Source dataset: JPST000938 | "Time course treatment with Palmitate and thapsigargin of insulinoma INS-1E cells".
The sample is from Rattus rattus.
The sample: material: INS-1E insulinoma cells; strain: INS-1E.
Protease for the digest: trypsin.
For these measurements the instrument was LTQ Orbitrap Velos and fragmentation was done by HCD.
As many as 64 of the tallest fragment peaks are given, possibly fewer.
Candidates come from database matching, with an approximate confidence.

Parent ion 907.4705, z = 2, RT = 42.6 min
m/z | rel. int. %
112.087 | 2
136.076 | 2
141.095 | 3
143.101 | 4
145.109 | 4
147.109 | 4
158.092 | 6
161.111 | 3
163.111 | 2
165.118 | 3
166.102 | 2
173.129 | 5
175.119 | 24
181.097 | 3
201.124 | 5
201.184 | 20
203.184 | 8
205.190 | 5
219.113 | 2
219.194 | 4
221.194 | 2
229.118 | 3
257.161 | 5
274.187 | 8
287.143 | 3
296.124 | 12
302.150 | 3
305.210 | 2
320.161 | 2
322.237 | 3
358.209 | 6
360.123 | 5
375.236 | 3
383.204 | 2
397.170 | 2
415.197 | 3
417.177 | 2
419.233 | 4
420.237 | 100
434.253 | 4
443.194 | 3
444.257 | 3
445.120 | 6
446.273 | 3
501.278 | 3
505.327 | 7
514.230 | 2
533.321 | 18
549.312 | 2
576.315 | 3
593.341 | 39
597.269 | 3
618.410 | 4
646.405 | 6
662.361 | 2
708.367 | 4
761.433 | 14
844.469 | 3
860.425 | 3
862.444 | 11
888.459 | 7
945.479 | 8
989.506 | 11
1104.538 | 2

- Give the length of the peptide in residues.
  A total of 13 residues.

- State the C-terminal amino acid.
  R, that is, arginine.

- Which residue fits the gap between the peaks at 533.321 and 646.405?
  The gap equals 113.084 and corresponds to leucine or isoleucine (L/I), which has a residue mass of 113.084.

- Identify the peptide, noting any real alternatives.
  [iTRAQ8plex]-DIIDTPM[Oxidation]DFATVR, 99%

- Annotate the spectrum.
  y1 = 175.119, y2 = 274.187, y3 = 375.236, y4 = 446.273, y5 = 593.341, y6 = 708.367, b1 = 420.237, b2 = 533.321, b3 = 646.405, b4 = 761.433, y1-NH3 = 158.092, y2-NH3 = 257.161, y3-NH3 = 358.209, y5-NH3 = 576.315, y8-CH4SO = 888.459, y9-CH4SO = 989.506, y10-CH4SO = 1104.538, b5-H2O = 844.469, a2 = 505.327, a3 = 618.410, internal-TV-CO = 173.129, internal-TV = 201.124, internal-FA = 219.113, internal-ID = 229.118, internal-FAT-H2O = 302.150, internal-FAT = 320.161, internal-PM[Oxidation]D = 360.123, internal-FATV = 419.233, imm R-NH3 = 112.087, cleaved tag = 305.210

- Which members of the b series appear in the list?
  b1, b2, b3 and b4.

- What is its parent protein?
  Pleckstrin homology domain interacting protein (Phip, F1M3B3, Rattus norvegicus), residues 1363 to 1375 (shared; other genes: 1).